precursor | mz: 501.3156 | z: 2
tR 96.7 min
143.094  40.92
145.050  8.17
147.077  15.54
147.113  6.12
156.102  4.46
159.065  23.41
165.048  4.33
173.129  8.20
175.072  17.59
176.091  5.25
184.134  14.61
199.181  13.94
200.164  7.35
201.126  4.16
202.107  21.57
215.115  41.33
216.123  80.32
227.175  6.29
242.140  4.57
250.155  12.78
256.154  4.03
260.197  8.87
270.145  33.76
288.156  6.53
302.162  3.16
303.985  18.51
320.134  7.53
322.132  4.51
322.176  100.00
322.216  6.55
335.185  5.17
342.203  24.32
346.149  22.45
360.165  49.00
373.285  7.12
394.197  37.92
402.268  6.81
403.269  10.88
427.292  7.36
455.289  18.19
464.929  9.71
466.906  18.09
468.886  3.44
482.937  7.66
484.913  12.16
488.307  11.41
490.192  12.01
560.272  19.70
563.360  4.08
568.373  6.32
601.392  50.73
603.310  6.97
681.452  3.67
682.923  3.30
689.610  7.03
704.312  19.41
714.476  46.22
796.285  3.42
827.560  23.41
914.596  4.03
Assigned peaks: 147.113 y1 +K, 260.197 y2 +I, 373.285 y3 +L, 488.307 y4 +D, 601.392 y5 +L, 714.476 y6 +I, 827.560 y7 +L, 914.596 y8 +S, 175.072 b2 +SS, 288.156 b3 +L, 270.145 b3-H2O, 147.077 a2, 342.203 internal ILD, 427.292 internal SLIL, 455.289 internal LILD
Match: SSLILDLIK - 0.99
Error: -0.2 ppm | Bonds covered: 8 of 8 | From protein: Retinal guanylyl cyclase 2 isoform X1 (gc2, A0AC58FXA4) | Position in protein: 648-656 | Organism: Danio rerio | Neutral mass: 1000.617 Da

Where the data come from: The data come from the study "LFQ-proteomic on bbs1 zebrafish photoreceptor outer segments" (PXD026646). The biological material was derived from Danio rerio. Sample conditions: material: photoreceptor outer segments (retina); genotype: wild type sibling; time: adult, 5 months; extract: sucrose gradient enriched outer segments. The digesting enzyme was trypsin. Instrument: Q Exactive HF; fragmentation: HCD.